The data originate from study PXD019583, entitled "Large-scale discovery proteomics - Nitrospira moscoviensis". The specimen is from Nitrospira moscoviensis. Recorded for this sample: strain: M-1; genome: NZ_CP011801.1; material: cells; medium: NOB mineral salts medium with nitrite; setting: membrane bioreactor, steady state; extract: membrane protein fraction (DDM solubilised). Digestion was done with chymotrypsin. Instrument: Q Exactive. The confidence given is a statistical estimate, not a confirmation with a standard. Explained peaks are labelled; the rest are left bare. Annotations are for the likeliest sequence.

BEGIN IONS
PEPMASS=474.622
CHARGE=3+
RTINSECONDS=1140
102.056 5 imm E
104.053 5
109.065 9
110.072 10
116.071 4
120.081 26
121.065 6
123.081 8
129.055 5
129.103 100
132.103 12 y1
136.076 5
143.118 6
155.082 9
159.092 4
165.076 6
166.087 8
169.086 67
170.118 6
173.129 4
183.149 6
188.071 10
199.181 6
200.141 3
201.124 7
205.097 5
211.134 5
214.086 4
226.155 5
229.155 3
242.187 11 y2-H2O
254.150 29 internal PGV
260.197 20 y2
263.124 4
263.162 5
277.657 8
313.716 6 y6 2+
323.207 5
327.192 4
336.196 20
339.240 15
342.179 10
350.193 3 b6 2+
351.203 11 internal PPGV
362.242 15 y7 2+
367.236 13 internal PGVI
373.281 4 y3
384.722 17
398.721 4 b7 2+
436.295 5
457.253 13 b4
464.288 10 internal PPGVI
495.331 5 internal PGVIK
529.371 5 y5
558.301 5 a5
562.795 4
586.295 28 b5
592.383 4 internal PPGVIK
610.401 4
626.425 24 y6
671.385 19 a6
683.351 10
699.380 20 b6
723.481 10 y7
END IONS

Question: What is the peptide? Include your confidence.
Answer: KRGDELPPGVIKL
Est. probability: 0.99

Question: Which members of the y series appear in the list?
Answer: y1, y2, y3, y5, y6 and y7.

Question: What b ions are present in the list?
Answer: b4, b5, b6 and b7.

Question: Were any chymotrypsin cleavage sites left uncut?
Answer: No missed sites.

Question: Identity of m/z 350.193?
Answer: Assignment for m/z 350.193: b6 2+, i.e. the first 6 residues (KRGDEL), charge 2+.